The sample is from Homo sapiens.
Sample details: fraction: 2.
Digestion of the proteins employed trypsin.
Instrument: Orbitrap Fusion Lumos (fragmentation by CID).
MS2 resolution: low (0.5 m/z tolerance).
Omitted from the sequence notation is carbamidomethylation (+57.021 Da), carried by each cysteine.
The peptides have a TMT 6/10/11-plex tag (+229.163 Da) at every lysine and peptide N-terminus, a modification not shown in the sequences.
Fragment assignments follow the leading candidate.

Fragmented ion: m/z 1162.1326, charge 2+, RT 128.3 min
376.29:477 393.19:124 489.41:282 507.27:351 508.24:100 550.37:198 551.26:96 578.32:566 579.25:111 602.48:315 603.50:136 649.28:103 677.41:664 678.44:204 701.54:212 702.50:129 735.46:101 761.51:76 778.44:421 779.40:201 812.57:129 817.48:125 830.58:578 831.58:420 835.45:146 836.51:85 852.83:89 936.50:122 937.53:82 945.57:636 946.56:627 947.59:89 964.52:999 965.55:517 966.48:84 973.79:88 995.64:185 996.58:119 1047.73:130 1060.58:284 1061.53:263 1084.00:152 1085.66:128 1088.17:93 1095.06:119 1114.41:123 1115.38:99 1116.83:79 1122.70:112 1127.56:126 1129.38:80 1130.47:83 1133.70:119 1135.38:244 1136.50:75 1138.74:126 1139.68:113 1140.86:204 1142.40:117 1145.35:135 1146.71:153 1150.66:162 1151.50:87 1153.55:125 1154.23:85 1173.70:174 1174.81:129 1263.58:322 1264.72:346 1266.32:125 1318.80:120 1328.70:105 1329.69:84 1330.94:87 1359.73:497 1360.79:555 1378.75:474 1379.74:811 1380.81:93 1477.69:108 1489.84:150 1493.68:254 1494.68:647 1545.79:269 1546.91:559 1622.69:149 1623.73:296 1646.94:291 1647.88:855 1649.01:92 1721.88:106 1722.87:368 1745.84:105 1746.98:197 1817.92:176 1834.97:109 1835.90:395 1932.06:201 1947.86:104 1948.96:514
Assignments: 964.52 [b7], 677.41 [b4], 945.57 [y6], 830.58 [y5], 578.32 [b3], 965.55 [b7 M+1], 1359.73 [y9], 376.29 [y1], 1378.75 [b10], 778.44 [b5], 507.27 [b2], 1263.58 [b9], 602.48 [y3], 1646.94 [y12], 1060.58 [y7], 489.41 [y2], 1545.79 [y11], 1493.68 [b11], 701.54 [y4], 678.44 [b4 M+1], 779.40 [b5 M+1], 550.37 [a3], 1817.92 [b14-NH3], 1173.70 [y8], 1150.66 [b8], 1622.69 [b12], 835.45 [b6], 603.50 [y3 M+1], 812.57 [y5-H2O], 1174.81 [y8 M+1], 817.48 [b6-H2O], 393.19 [b1], 936.50 [a7], 579.25 [b3 M+1], 1834.97 [b14], 1721.88 [b13], 1745.84 [y13], 1947.86 [b15], 508.24 [b2 M+1], 1151.50 [b8 M+1], 836.51 [b6 M+1], 761.51 [b5-NH3]
Possible sequences:
* YNAVTGEWLDDEVLIK (near certain, 99%)
Calculated mass: 2322.2513 Da; Protein: Eukaryotic elongation factor 2 kinase (EEF2K, O00418); Taxon: Homo sapiens